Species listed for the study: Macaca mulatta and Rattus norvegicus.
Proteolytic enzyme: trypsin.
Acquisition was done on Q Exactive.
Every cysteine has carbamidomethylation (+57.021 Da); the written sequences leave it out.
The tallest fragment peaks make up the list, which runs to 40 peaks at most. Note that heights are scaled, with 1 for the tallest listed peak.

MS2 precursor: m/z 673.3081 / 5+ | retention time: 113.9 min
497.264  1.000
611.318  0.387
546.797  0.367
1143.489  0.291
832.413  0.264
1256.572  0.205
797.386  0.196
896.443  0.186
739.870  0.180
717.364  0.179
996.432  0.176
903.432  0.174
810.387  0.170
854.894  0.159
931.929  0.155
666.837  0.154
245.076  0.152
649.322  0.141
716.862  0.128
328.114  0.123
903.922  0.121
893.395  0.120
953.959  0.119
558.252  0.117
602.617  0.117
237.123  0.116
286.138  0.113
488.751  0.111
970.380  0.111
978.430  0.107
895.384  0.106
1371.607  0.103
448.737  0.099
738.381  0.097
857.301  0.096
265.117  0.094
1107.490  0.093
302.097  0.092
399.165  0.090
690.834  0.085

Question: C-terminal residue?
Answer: Residue: arginine (R).

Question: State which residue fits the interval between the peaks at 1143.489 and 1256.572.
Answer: That is a gap of 113.083, so it matches leucine or isoleucine (L/I) (residue mass 113.084).

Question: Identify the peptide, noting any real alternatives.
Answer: YTEERESTFLDEGPDDEQEVPPREHTTR (near certain, 99%)

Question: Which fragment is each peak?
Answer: y7++ = 448.737; y8++ = 497.264; y9++ = 546.797; y10++ = 611.318; y12++ = 739.870; y13++ = 797.386; y14++ = 854.894; y15++ = 903.432; y15+++ = 602.617; y16++ = 931.929; b2 = 265.117; b7 = 895.384; b8 = 996.432; b9 = 1143.489; b10 = 1256.572; b11 = 1371.607; y8-NH3++ = 488.751; y11-NH3++ = 666.837; b8-H2O = 978.430; a2 = 237.123; int. DE = 245.076; int. DEG = 302.097; int. PDD = 328.114

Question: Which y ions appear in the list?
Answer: y7, y8, y9, y10, y12, y13, y14, y15 and y16.

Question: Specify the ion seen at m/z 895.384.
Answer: The signal at m/z 895.384 is annotated b7: the first 7 residues (YTEERES), charge 1+.